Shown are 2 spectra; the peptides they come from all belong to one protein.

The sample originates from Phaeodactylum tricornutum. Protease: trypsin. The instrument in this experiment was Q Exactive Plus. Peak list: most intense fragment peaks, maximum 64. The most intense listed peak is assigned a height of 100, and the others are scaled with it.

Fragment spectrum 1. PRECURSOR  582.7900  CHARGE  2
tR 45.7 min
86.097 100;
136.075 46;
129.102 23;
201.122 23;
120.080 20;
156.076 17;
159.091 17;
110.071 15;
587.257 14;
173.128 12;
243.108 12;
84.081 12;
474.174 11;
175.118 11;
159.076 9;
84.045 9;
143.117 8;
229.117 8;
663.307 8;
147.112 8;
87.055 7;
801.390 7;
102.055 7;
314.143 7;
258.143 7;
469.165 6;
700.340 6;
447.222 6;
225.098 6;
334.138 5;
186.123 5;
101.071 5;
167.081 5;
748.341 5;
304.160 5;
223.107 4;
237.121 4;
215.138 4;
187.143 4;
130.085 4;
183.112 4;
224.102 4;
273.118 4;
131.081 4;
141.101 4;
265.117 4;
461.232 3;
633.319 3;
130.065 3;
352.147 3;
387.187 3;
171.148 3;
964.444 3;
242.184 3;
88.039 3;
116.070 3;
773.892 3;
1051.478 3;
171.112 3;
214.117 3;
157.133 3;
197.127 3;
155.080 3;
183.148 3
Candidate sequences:
  ISYTILC[+57.0215]ASH, firm, 99%
What each peak is:
86.097 100 Imm-L/I;
136.075 46 Imm-Y;
129.102 23 n/a;
201.122 23 b2;
120.080 20 n/a;
156.076 17 y1;
159.091 17 n/a;
110.071 15 Imm-H;
587.257 14 y5;
173.128 12 a2;
243.108 12 y2;
84.081 12 n/a;
474.174 11 y4;
175.118 11 n/a;
159.076 9 int(AS);
84.045 9 n/a;
143.117 8 n/a;
229.117 8 n/a;
663.307 8 n/a;
147.112 8 n/a;
87.055 7 n/a;
801.390 7 y7;
102.055 7 n/a;
314.143 7 y3;
258.143 7 n/a;
469.165 6 n/a;
700.340 6 y6;
447.222 6 b4-H2O;
225.098 6 y2-H2O;
334.138 5 int(SYT-H2O);
186.123 5 n/a;
101.071 5 n/a;
167.081 5 n/a;
748.341 5 n/a;
304.160 5 n/a;
223.107 4 n/a;
237.121 4 int(YT-CO);
215.138 4 int(TI);
187.143 4 int(TI-CO);
130.085 4 n/a;
183.112 4 b2-H2O;
224.102 4 n/a;
273.118 4 n/a;
131.081 4 int(AS-CO);
141.101 4 n/a;
265.117 4 int(YT);
461.232 3 n/a;
633.319 3 n/a;
130.065 3 n/a;
352.147 3 int(SYT);
387.187 3 n/a;
171.148 3 n/a;
964.444 3 y8;
242.184 3 n/a;
88.039 3 n/a;
116.070 3 n/a;
773.892 3 n/a;
1051.478 3 y9;
171.112 3 n/a;
214.117 3 n/a;
157.133 3 n/a;
197.127 3 int(TI-H2O);
155.080 3 n/a;
183.148 3 n/a

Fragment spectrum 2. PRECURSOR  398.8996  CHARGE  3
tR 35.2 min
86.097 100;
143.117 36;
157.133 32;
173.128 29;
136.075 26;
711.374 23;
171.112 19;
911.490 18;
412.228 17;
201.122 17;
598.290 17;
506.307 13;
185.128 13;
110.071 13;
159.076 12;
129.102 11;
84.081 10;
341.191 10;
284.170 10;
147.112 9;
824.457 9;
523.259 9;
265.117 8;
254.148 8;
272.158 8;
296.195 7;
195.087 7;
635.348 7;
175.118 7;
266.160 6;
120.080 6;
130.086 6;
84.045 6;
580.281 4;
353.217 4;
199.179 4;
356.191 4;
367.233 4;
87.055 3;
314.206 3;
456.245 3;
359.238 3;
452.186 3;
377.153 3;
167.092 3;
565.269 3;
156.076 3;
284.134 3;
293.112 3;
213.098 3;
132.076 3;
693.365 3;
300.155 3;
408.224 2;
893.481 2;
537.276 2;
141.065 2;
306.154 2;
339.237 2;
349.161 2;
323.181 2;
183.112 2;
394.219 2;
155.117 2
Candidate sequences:
  VALSLLE[+57.0215]AGHK, good, 90%
What each peak is:
86.097 100 Imm-L/I;
143.117 36 a2;
157.133 32 int(AL-CO);
173.128 29 int(LS-CO);
136.075 26 n/a;
711.374 23 y6;
171.112 19 b2;
911.490 18 y8;
412.228 17 y4;
201.122 17 int(LS);
598.290 17 y5;
506.307 13 n/a;
185.128 13 int(AL);
110.071 13 Imm-H;
159.076 12 n/a;
129.102 11 y1-H2O;
84.081 10 Imm-K-NH3;
341.191 10 y3;
284.170 10 y2;
147.112 9 y1;
824.457 9 y7;
523.259 9 n/a;
265.117 8 n/a;
254.148 8 int(ALS-H2O);
272.158 8 int(ALS);
296.195 7 int(LSL-H2O);
195.087 7 int(GH);
635.348 7 n/a;
175.118 7 n/a;
266.160 6 y2-H2O;
120.080 6 n/a;
130.086 6 y1-NH3;
84.045 6 n/a;
580.281 4 y5-H2O;
353.217 4 b4-H2O;
199.179 4 n/a;
356.191 4 y6²⁺;
367.233 4 n/a;
87.055 3 n/a;
314.206 3 int(LSL);
456.245 3 y8²⁺;
359.238 3 n/a;
452.186 3 int(E[+57.0215]AGH);
377.153 3 n/a;
167.092 3 int(GH-CO);
565.269 3 n/a;
156.076 3 n/a;
284.134 3 n/a;
293.112 3 n/a;
213.098 3 n/a;
132.076 3 n/a;
693.365 3 y6-H2O;
300.155 3 int(LE[+57.0215]);
408.224 2 n/a;
893.481 2 y8-H2O;
537.276 2 n/a;
141.065 2 n/a;
306.154 2 n/a;
339.237 2 n/a;
349.161 2 n/a;
323.181 2 y3-H2O;
183.112 2 int(LS-H2O);
394.219 2 y4-H2O;
155.117 2 n/a

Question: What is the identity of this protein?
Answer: NAD(P)-binding domain-containing protein (PTTT1_LOCUS31397, A0A8J9SAC1).

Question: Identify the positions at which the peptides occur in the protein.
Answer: VALSLLEAGHK (43-53), ISYTILCASH (179-188).

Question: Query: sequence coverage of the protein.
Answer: 21 of 345 residues, which is 6%.